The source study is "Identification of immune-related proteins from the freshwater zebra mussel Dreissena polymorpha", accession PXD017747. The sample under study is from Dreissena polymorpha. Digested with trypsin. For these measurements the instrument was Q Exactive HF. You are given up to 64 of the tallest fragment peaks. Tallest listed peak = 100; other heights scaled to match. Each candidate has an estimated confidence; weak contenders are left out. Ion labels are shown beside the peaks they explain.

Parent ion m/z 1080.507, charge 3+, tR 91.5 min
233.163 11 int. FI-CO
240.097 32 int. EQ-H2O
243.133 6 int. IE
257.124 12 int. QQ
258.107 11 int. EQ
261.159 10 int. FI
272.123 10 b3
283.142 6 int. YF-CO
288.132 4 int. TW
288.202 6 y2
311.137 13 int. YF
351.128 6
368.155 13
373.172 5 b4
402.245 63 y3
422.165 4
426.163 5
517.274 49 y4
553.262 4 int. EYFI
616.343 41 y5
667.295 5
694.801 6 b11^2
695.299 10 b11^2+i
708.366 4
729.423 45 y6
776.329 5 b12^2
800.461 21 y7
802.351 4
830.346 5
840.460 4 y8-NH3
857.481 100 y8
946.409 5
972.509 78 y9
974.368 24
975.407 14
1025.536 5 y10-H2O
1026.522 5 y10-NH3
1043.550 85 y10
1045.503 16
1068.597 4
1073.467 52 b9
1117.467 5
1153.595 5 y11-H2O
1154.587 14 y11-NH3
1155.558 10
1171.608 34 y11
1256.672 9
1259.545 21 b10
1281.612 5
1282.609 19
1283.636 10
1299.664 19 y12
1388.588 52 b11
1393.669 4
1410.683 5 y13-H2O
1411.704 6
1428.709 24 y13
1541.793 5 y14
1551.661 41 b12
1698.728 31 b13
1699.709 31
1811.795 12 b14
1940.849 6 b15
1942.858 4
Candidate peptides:
- DGVTWYDHVWEYFIEQQADGALVDNLR: 99%
Formula: C148H207N37O46
Calculated mass: 3238.4996 Da
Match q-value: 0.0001
Organism: Dreissena polymorpha